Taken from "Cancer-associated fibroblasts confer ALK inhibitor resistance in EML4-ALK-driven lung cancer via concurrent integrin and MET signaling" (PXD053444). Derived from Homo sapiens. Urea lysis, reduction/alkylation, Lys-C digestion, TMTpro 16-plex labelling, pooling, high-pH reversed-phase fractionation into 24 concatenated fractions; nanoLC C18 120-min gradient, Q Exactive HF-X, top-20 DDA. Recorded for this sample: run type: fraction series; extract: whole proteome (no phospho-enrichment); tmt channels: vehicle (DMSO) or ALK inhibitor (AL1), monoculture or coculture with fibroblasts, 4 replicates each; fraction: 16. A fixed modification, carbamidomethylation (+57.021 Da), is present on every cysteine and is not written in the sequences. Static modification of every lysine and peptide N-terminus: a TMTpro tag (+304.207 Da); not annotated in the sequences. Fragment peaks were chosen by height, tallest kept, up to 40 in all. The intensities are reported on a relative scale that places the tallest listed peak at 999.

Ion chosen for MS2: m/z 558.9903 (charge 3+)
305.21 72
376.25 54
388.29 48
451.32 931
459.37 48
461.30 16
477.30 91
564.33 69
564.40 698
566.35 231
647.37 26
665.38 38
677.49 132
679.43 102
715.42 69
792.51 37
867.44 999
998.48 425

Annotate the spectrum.
intact tag 305.21, b1 376.25, y1 451.32, b2 477.30, b3 564.33, y2 564.40, b4-H2O 647.37, b4 665.38, y3 677.49, b6 867.44, b7 998.48

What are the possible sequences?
{"ATSTSDMLLK": "very high"}